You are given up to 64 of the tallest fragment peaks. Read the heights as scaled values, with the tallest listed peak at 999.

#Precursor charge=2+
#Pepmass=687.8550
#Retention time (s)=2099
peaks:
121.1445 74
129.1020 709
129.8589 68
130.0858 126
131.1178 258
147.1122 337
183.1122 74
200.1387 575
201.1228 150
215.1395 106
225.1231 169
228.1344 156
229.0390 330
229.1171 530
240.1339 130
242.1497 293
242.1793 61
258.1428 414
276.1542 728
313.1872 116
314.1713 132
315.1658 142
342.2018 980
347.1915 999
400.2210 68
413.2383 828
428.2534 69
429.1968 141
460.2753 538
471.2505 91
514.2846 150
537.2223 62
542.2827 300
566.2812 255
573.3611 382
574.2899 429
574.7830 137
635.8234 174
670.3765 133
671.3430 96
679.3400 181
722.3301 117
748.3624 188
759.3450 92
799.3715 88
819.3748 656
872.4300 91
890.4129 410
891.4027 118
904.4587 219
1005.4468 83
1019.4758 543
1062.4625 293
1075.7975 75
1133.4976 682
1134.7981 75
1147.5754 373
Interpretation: NIKDGVC(cam)AQIEK
Estimated confidence: high
Calculated mass: 1373.6973 Da
Share of listed intensity explained: 34%
Bond coverage: 6 of 11
Observed mass: 1373.695 Da
Order not shown by the fragments: N1-I2, G5-V6, C7-I10
Interpreted peaks: y1-H2O = 129.1020, y1-NH3 = 130.0858, y1 = 147.1122, a2 = 200.1387, b2 = 228.1344, y2-H2O = 258.1428, y2 = 276.1542, internal AQI = 313.1872, b6²⁺ = 314.1713, b4 = 471.2505, y10²⁺ = 574.2899, p-NH3²⁺ = 679.3400, y6 = 748.3624, y8 = 904.4587, y9 = 1019.4758, y10 = 1147.5754

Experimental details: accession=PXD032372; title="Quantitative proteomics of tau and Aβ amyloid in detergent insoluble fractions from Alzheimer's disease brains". Sample source (organism): Homo sapiens. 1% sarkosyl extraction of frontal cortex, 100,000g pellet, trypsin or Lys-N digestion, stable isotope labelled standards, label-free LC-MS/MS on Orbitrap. Recorded for this sample: material: frontal cortex; clinical group: Alzheimer's disease. Digestion enzyme: trypsin. Instrument = Orbitrap Eclipse; fragmentation = HCD.